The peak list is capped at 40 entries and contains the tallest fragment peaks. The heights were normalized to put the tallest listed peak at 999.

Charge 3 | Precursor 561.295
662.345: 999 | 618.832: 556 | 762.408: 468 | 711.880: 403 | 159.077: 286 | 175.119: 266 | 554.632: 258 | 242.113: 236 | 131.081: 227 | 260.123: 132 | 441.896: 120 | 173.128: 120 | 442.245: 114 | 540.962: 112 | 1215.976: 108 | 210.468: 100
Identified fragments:
131.081  a2
159.077  b2
175.119  y1
242.113  b3-18
260.123  b3
442.245  y7^2+
618.832  y10^2+
662.345  y11^2+
711.880  y12^2+
762.408  y13^2+
Best hit: SATVSPQQPQAQQRR
ID confidence: probable
Alternatives: none found
Modified residues: none; Calculated mass: 1680.8656 Da; Neutral mass: 1680.863 Da; Stretches of unproven order: S1-A2, P6-Q8, P9-R14

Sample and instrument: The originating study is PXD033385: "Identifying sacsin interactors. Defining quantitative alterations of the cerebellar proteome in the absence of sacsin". The study covers Homo sapiens and Mus musculus. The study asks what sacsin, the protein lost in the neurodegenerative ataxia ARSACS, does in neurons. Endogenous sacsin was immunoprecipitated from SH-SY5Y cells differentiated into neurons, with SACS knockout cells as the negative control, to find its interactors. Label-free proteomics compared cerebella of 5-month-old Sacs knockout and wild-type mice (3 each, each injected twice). For digestion, trypsin was used. MS2 fragmentation method: HCD.